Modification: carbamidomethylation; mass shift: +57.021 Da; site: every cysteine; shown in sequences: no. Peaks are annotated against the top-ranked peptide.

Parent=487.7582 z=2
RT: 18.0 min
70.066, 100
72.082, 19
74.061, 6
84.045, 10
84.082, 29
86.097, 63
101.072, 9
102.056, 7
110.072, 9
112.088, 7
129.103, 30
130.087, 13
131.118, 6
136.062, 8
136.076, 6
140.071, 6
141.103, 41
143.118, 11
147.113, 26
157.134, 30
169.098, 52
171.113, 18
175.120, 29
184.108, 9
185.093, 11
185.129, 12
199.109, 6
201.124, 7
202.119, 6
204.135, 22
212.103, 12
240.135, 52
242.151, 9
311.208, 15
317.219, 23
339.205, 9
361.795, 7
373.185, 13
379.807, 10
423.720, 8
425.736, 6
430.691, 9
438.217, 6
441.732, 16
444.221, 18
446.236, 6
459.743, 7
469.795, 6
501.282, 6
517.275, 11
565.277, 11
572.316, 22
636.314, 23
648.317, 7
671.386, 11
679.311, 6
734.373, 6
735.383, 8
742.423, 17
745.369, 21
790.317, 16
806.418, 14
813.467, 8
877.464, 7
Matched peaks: y1 +R at 175.120, y5 at 565.277, y6 +A at 636.314, y7 +V at 735.383, y8 +A at 806.418, y9 +A at 877.464, b2 +PA at 169.098, b3 +A at 240.135, b4 +V at 339.205, y5-CH4SO at 501.282, y6-CH4SO at 572.316, y7-CH4SO at 671.386, y8-CH4SO at 742.423, a2 at 141.103, a4 at 311.208, AAV internal at 242.151, P immonium at 70.066, V immonium at 72.082, T immonium at 74.061, R-NH3 immonium at 112.088
What it could be:
* PAAVATAM(ox)AR | very high
Mods: oxidation on M8
Formula: C40H71N13O13S
Calculated mass: 973.5015 Da
Explained intensity: 44%
Cleavages seen: 6 of 9
Source protein: Fanconi anemia group I protein (FANCI, Q9NVI1)
Position in protein: 1233-1242
Taxon: Homo sapiens
Precursor neutral mass: 973.502 Da
Residues whose order the peaks leave open: T6-A9

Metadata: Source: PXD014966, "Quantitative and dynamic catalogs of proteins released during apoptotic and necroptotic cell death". Sample organism: Homo sapiens. Recorded for this sample: time: 3 h; method: label-free. The proteins underwent trypsin digestion. The peptide ions were fragmented by HCD.